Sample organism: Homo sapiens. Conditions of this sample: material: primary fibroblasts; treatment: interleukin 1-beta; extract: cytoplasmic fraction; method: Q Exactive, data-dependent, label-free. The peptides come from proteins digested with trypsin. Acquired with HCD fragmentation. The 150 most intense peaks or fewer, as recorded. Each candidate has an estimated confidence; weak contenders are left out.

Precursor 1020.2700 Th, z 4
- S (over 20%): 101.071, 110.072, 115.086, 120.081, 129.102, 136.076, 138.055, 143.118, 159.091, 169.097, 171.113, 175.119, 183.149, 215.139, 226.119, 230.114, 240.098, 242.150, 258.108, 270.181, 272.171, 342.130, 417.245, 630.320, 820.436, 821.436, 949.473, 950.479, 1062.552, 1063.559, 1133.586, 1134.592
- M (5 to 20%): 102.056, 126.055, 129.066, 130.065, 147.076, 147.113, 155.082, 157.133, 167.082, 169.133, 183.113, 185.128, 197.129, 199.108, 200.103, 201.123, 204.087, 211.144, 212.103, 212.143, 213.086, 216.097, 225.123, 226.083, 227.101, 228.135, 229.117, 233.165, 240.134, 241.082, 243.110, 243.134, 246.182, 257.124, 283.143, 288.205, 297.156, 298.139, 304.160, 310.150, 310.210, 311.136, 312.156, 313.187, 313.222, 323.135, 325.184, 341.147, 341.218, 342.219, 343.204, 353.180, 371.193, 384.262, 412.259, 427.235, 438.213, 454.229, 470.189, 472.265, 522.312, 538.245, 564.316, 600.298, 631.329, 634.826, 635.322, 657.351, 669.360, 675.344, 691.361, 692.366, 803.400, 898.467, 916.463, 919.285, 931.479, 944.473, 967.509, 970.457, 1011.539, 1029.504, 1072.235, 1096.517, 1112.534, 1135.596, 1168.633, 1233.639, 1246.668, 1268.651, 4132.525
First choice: GIVAAQETQIQELAAANQESSHVQQQALALEQQFLER isolated at M+1
Confidence: outside chance
Lower-ranked matches: GIVAAQETQIQELAAANQESSHVQQ[Deamidated]QALALEQQFLER (outside chance); GIVAAQETQIQELAAANQESSHVQQQ[Deamidated]ALALEQQFLER (outside chance); GIVAAQETQIQELAAAN[Deamidated]QESSHVQQQALALEQQFLER (outside chance)
Observed mass: 4077.051 Da (M+1 peak)
Ions assigned (top candidate): 175.119 y1 | 304.160 y2 | 417.245 y3 | 564.316 y4 | 692.366 y5 | 820.436 y6 | 949.473 y7 | 1062.552 y8 | 1133.586 y9 | 1246.668 y10 | 171.113 b2 | 270.181 b3 | 341.218 b4 | 412.259 b5 | 669.360 b7 | 898.467 b9 | 1011.539 b10 | 1268.651 b12 | 675.344 y5-NH3 | 803.400 y6-NH3 | 931.479 y7-H2O | 1112.534 y19-NH3++ | 522.312 b6-H2O | 143.118 a2 | 313.222 a4 | 384.262 a5 | 242.150 internal VAA | 257.124 internal AAN | 313.187 internal QAL | 353.180 internal IQE-H2O | 371.193 internal IQE | 101.071 imm. Q | 102.056 imm. E | 110.072 imm. H | 120.081 imm. F | 821.436 y6 13C | 950.479 y7 13C | 1063.559 y8 13C | 1134.592 y9 13C | 1135.596 y9 13C2